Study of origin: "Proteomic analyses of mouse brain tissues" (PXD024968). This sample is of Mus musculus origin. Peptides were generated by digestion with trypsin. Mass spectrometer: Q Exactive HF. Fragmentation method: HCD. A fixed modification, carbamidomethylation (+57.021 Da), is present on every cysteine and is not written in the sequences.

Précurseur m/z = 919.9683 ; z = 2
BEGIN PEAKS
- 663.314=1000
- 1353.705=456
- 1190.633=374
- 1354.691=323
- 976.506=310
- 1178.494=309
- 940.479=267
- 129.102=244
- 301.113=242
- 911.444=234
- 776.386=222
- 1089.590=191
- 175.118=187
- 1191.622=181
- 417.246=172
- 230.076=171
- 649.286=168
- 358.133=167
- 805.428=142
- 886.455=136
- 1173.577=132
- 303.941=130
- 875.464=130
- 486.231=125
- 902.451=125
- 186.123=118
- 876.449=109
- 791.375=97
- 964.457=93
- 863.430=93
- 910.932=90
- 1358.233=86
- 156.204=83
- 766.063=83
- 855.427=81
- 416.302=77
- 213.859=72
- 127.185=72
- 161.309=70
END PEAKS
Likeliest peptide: NDAGKYTLTVENNSGKK
Confidence in the match: confident
Elemental formula: C77H127N23O29 | Monoisotopic mass: 1837.9170 Da | Error: +2.7 ppm | Cleavages seen: 9 of 16 | Protein match: Titin (Ttn, A2ASS6) | Neutral mass: 1837.922 Da | Stretches of unproven order: N1-D2, E11-K17
Peaks accounted for: 129.102 = y(1)-H2O | 186.123 = GK internal | 230.076 = b(2) | 301.113 = b(3) | 358.133 = b(4) | 486.231 = b(5) | 649.286 = b(6) | 776.386 = y(7) | 805.428 = y(15)++ | 863.430 = b(8) | 875.464 = y(8) | 911.444 = p-NH3++ | 964.457 = b(9) | 976.506 = y(9) | 1089.590 = y(10) | 1190.633 = y(11) | 1353.705 = y(12)